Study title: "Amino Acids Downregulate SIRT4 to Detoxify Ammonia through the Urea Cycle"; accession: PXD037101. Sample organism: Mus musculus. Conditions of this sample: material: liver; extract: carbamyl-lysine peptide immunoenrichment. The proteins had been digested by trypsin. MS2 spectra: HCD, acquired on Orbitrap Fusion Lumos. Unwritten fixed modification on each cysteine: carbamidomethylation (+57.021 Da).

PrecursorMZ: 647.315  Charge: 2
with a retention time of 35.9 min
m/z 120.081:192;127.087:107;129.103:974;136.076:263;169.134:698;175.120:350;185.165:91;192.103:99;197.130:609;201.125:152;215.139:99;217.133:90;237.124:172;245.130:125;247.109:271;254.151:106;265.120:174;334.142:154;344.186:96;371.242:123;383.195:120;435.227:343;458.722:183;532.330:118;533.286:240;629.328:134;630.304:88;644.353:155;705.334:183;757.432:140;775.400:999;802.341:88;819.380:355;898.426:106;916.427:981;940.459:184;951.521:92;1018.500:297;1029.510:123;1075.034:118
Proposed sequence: YTLPNGDTAWR
Confidence: 99%
Elemental formula: C58H84N16O18 | Calculated monoisotopic mass: 1292.6149 Da | Bond coverage: 6 of 10 | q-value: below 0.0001 | Taxon: Mus musculus
Interpreted peaks:
136.08 immonium Y
175.12 y1
237.12 a2
247.11 b2-H2O
265.12 b2
458.72 y8++
533.29 y4
630.30 y5-H2O
705.33 y6
819.38 y7
898.43 y8-H2O
916.43 y8
1029.51 y9